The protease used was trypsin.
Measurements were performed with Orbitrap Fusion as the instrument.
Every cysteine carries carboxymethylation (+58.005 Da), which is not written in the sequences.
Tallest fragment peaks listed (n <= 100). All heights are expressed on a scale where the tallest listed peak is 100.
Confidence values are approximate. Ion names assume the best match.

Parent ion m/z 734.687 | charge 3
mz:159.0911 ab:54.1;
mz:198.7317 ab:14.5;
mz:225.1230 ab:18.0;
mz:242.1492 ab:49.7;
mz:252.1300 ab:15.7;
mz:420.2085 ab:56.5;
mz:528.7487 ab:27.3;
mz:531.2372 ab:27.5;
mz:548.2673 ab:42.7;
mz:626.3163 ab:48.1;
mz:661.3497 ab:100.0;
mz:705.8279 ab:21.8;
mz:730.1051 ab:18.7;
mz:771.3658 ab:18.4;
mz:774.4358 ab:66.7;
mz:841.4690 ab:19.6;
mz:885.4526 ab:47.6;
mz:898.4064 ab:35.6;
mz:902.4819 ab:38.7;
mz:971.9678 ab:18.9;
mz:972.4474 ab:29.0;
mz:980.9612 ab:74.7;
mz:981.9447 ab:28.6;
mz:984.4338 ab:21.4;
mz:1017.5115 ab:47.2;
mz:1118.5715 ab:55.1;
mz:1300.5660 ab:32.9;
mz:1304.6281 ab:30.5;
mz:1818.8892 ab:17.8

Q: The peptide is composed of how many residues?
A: It contains 19 residues.

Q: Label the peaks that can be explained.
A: y4 = 420.2085, y5 = 548.2673, y6 = 661.3497, y7 = 774.4358, y8 = 902.4819, y9 = 1017.5115, y10 = 1118.5715, y11 = 1304.6281, y17 2+ = 980.9612, b2 = 242.1492, b8 = 898.4064, b11 = 1300.5660, b13 2+ = 771.3658, y5-NH3 = 531.2372, y8-NH3 = 885.4526, y17-H2O 2+ = 971.9678, y17-NH3 2+ = 972.4474, b2-NH3 = 225.1230, imm(W) = 159.0911

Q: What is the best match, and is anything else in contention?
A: LQSGTHCLWTDQLLQGSEK
Confidence: almost certain, 99%

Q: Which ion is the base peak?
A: The ion y6 accounts for m/z 661.3497: the last 6 residues (LQGSEK), charge 1+.